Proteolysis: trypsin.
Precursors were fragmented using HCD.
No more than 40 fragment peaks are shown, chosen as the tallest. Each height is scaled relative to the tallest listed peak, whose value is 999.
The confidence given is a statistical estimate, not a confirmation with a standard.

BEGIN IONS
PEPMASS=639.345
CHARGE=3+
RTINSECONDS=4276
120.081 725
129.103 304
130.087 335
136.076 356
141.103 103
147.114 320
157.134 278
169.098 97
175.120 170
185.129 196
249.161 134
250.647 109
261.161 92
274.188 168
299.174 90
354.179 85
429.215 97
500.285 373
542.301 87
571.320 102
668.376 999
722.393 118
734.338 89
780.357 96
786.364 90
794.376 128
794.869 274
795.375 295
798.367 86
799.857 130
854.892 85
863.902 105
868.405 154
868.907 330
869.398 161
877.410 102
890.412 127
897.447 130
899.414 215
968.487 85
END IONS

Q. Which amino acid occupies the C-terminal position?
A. Arginine (R)

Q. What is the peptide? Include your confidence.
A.
1. YLQGLFLLANDPAPEVR (99%)

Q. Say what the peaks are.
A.
mz,ion
120.081,F immonium
136.076,Y immonium
141.103,int PA-CO
157.134,int LA-CO
169.098,int PA
175.120,y1
185.129,int LA
249.161,a2
250.647,y4++
261.161,int LF
274.188,y2
299.174,int LQG
500.285,y4
571.320,y5
668.376,y6
722.393,b6
897.447,y8
968.487,y9

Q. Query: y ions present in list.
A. y1, y2, y4, y5, y6, y8 and y9.

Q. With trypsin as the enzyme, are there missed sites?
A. Zero missed sites.